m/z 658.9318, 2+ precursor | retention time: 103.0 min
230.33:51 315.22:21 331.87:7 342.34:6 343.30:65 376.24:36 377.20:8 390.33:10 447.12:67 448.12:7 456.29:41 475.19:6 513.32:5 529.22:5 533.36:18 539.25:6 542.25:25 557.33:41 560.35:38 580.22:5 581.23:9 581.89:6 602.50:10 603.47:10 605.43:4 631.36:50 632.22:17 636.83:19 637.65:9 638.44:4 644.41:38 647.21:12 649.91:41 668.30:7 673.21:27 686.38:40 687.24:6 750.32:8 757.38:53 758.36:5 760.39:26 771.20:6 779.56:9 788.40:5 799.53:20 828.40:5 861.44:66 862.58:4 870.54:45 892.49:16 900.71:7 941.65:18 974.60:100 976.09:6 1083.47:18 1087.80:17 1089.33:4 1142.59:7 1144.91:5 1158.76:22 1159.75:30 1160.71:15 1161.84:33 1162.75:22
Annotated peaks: 376.24 = y1 | 447.12 = y2 | 560.35 = y3 | 631.36 = y4 | 760.39 = y5 | 861.44 = y6 | 974.60 = y7 | 343.30 = b1 | 456.29 = b2 | 557.33 = b3 | 686.38 = b4 | 757.38 = b5 | 870.54 = b6 | 941.65 = b7 | 542.25 = y3-H2O | 539.25 = b3-H2O | 668.30 = b4-H2O | 315.22 = a1 | 529.22 = a3 | 649.91 = parent-H2O++ | 377.20 = y1 M+1 | 448.12 = y2 M+1 | 632.22 = y4 M+1 | 687.24 = b4 M+1 | 758.36 = b5 M+1 | 862.58 = y6 M+1
Top candidate: (tmt)-ILTEAIAK(tmt)
Estimated probability: 0.99
Mods: a TMT 6/10/11-plex tag on the N-terminus and a TMT 6/10/11-plex tag on K8
Intensity explained: 62%
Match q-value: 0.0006
From protein: phosphopyruvate hydratase (PAPYR_1396, A0SNX4)
Location: 225-232
Organism: Paratrimastix pyriformis
Measured neutral mass: 1315.849 Da
Stretches of unproven order: none

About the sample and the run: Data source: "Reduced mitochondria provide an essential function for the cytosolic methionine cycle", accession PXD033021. Sample origin: Paratrimastix pyriformis. Sample details: material: cells; tmt channels: differential centrifugation subcellular fractions (LOPIT). Digest: trypsin. MS2 spectra: CID, acquired on Orbitrap Fusion. The fragment scans are low resolution (about ±0.5 m/z).